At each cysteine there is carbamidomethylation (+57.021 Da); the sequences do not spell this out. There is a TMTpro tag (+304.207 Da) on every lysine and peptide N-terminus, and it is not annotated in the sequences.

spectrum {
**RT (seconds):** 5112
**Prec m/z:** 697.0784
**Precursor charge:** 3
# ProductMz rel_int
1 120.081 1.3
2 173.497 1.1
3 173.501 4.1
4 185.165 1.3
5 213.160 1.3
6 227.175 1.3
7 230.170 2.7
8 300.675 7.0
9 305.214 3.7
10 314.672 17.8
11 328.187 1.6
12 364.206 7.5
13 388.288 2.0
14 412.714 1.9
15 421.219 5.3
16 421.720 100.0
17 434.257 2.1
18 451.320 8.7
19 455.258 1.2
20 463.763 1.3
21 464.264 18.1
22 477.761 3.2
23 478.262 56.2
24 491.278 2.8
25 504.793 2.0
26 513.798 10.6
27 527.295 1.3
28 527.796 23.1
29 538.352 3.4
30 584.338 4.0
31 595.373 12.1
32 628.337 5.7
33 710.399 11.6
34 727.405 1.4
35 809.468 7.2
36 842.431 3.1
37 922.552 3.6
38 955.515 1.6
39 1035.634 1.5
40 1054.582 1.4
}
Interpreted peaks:
y1 +K: 451.320
y2 +S: 538.352
y3 +G: 595.373
y4 +D: 710.399
y5 +V: 809.468
y6 +L: 922.552
y7 +L: 1035.634
b1 +E: 434.257
b2 +G: 491.278
b3 +H: 628.337
b3²⁺: 314.672
b4 +V: 727.405
b4²⁺: 364.206
b5 +D: 842.431
b5²⁺: 421.720
b6 +L: 955.515
b6²⁺: 478.262
b7 +V: 1054.582
b7²⁺: 527.796
b8²⁺ +L: 584.338
b5-H2O²⁺: 412.714
int LV-CO: 185.165
int LV: 213.160
int LL: 227.175
int VDL: 328.187
whole tag: 305.214
Possible peptides:
- EGHVDLVLLVDGSK (99%)
PTMs: only the fixed ones | Elemental formula: C81[13C]14H159N19[15N]4O28 | Monoisotopic mass: 2088.2076 Da | Precursor mass error: +2.8 ppm | Matched intensity: 82% | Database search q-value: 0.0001

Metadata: The sample derives from Rattus norvegicus. Sample conditions: material: whole brain. The protein sample was treated with trypsin for digestion. Precursors were fragmented using HCD; instrument: Orbitrap Fusion.